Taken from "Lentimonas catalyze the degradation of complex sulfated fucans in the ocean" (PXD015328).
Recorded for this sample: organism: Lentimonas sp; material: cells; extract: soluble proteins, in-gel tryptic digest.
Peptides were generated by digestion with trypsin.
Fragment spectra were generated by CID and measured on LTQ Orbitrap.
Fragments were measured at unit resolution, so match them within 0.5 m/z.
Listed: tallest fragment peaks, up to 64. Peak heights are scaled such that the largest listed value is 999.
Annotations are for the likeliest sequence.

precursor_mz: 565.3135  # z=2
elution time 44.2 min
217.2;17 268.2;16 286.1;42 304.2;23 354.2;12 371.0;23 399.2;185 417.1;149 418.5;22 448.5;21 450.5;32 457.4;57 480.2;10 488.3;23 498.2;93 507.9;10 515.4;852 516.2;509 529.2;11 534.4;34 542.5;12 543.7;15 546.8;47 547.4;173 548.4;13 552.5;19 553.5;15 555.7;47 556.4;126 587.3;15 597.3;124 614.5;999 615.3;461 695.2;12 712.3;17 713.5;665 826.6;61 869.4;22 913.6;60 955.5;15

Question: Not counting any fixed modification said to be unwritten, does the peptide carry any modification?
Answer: None.

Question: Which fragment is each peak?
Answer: y4 (418.5) | y5 (515.4) | y6 (614.5) | y7 (713.5) | y8 (826.6) | y9 (913.6) | y9 2+ (457.4) | b3 (304.2) | b4 (417.1) | y9-H2O 2+ (448.5) | b3-H2O (286.1) | b4-H2O (399.2) | a5 (488.3) | b5-H2O or y5-NH3 (498.2) | b6-H2O or y6-NH3 (597.3) | parent-H2O 2+ (556.4) | y6 iso1 (615.3)

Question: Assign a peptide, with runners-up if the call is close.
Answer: DTSLVVPSGVR (99%)